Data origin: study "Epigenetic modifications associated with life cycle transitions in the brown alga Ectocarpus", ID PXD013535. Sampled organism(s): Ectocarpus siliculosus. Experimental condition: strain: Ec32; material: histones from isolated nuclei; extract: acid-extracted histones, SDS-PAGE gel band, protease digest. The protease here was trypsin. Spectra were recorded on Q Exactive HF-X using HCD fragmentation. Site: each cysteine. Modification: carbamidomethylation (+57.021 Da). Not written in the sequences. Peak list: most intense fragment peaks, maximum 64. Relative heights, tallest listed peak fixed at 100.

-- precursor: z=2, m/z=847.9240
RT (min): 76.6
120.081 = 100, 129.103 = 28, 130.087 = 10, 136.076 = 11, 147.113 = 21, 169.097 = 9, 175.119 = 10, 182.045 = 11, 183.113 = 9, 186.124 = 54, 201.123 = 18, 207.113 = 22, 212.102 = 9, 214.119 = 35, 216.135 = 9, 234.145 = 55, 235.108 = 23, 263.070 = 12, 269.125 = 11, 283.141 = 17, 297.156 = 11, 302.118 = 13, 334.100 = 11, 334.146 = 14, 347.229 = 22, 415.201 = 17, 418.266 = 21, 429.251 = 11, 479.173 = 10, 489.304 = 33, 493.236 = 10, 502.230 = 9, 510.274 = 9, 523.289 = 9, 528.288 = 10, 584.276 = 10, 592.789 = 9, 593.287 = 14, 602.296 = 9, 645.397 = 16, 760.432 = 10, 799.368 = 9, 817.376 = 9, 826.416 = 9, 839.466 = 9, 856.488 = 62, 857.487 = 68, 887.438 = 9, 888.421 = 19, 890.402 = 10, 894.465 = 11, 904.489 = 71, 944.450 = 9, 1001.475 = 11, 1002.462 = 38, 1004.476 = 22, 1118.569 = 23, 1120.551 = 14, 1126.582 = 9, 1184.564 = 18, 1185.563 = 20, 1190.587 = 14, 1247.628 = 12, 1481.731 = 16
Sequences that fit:
* NVSFEDVPNGLAAFSK - 0.99
Modified residues: none
Calculated mass: 1693.8312 Da
Precursor mass error: +1.4 ppm
Matched intensity: 41%
Bonds covered: 8 of 15
Protein's organism: Ectocarpus siliculosus
Measured neutral mass: 1693.833 Da
Cleavage: one end was not made by the enzyme
Matched peaks:
120.081 = 100 imm(F), 129.103 = 28 y1-H2O+, 130.087 = 10 y1-NH3+, 136.076 = 11 ?, 147.113 = 21 y1+, 169.097 = 9 ?, 175.119 = 10 ?, 182.045 = 11 ?, 183.113 = 9 ?, 186.124 = 54 a2+, 201.123 = 18 ?, 207.113 = 22 ?, 212.102 = 9 ?, 214.119 = 35 b2+, 216.135 = 9 y2-H2O+, 234.145 = 55 y2+, 235.108 = 23 ?, 263.070 = 12 ?, 269.125 = 11 int(PNG), 283.141 = 17 b3-H2O+, 297.156 = 11 ?, 302.118 = 13 ?, 334.100 = 11 ?, 334.146 = 14 ?, 347.229 = 22 ?, 415.201 = 17 ?, 418.266 = 21 ?, 429.251 = 11 ?, 479.173 = 10 ?, 489.304 = 33 ?, 493.236 = 10 ?, 502.230 = 9 ?, 510.274 = 9 ?, 523.289 = 9 y5+, 528.288 = 10 ?, 584.276 = 10 ?, 592.789 = 9 ?, 593.287 = 14 ?, 602.296 = 9 ?, 645.397 = 16 ?, 760.432 = 10 ?, 799.368 = 9 ?, 817.376 = 9 ?, 826.416 = 9 ?, 839.466 = 9 ?, 856.488 = 62 ?, 857.487 = 68 ?, 887.438 = 9 ?, 888.421 = 19 b8+, 890.402 = 10 ?, 894.465 = 11 ?, 904.489 = 71 y9+, 944.450 = 9 ?, 1001.475 = 11 ?, 1002.462 = 38 b9+, 1004.476 = 22 ?, 1118.569 = 23 ?, 1120.551 = 14 ?, 1126.582 = 9 ?, 1184.564 = 18 ?, 1185.563 = 20 ?, 1190.587 = 14 ?, 1247.628 = 12 y12+, 1481.731 = 16 y14+